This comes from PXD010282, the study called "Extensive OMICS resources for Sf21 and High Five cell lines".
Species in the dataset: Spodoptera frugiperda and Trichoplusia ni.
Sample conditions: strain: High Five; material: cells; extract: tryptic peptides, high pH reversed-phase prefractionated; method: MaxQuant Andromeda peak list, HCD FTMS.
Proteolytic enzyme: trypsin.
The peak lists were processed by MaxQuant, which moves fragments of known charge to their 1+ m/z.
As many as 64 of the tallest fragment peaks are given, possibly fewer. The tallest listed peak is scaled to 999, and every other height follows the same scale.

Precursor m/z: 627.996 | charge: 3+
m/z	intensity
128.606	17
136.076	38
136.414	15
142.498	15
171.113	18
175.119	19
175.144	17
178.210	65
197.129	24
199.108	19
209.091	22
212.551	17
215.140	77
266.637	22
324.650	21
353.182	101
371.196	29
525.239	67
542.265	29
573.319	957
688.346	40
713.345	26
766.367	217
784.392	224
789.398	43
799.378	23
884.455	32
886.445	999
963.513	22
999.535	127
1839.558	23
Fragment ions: [(175.119, "y1 +R"), (573.319, "y5"), (688.346, "y6 +D"), (789.398, "y7 +T"), (886.445, "y8 +P"), (999.535, "y9 +L"), (371.196, "b3 +EIQ"), (713.345, "b6 +LDN"), (784.392, "b7 +A"), (353.182, "b3-H2O"), (766.367, "b7-H2O"), (215.140, "a2"), (171.113, "internal AV"), (199.108, "internal PT")]
Possible peptides:
  EIQLDNAVLPTDPGMIR 99%
Molecular formula: C81H136N22O27S | Monoisotopic mass: 1880.9666 Da | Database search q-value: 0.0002 | Neutral mass: 1880.966 Da | Order not fixed by the main ion series: E1-Q3, L4-N6, P13-I16